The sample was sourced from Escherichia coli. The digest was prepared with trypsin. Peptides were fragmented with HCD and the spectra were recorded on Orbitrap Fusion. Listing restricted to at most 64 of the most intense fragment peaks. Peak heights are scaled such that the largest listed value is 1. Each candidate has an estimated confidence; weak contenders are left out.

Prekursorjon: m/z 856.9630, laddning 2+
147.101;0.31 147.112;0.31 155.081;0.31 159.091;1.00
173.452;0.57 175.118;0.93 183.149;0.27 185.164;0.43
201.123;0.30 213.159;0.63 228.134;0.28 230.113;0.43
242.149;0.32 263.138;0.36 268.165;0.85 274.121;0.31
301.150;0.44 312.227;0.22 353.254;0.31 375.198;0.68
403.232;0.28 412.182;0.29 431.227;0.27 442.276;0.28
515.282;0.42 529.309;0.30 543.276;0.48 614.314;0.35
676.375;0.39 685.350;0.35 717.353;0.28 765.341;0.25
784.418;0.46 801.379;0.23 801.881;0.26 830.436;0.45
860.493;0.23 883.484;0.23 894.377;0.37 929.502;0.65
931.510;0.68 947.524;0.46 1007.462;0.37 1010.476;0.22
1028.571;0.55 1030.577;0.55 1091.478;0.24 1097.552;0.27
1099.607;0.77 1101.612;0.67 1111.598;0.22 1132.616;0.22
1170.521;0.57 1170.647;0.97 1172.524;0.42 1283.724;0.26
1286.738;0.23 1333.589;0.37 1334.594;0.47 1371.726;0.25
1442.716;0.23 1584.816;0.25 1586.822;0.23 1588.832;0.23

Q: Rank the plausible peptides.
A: KGDEIAAVVLQVDAER - confident, 99%

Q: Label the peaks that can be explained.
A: 175.118 y1, 375.198 y3, 717.353 y6, 830.436 y7, 929.502 y8, 1028.571 y9, 1099.607 y10, 1170.647 y11, 1283.724 y12, 1584.816 y15, 301.150 b3, 543.276 b5, 614.314 b6, 685.350 b7, 784.418 b8, 883.484 b9, 412.182 b4-H2O, 515.282 a5, 242.149 internal AAV, 312.227 internal VVL

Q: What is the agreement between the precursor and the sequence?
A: The error is +0.6 ppm relative to the theoretical m/z of 856.9625.

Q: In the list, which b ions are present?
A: b3, b5, b6, b7, b8 and b9.

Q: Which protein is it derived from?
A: Small ribosomal subunit protein bS1 (rpsA, P0AG69), residues 411 to 426.